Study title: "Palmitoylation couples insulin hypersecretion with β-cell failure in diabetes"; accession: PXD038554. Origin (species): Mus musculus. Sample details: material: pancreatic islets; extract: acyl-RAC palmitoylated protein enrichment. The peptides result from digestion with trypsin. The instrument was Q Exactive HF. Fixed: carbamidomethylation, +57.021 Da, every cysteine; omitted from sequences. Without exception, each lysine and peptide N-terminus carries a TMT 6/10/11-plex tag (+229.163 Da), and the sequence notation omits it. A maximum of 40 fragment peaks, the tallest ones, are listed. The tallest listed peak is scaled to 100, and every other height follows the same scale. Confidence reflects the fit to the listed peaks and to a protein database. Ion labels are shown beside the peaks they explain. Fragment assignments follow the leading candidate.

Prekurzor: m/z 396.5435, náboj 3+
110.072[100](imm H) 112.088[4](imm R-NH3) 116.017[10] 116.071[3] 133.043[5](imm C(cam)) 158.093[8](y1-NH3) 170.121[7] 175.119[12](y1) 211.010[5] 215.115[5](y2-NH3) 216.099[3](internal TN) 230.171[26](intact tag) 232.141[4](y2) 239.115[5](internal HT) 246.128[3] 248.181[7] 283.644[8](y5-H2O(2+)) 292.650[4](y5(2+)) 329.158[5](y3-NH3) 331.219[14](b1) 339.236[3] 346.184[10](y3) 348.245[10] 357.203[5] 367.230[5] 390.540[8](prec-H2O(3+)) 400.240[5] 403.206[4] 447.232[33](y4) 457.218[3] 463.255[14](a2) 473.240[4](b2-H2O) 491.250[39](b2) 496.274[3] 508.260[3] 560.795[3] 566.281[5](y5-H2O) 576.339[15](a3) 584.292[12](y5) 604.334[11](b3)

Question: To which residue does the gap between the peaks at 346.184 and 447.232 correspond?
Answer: The separation is 101.048, consistent with threonine (T) at residue mass 101.048.

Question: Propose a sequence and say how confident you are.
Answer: TCIHTNGR 0.99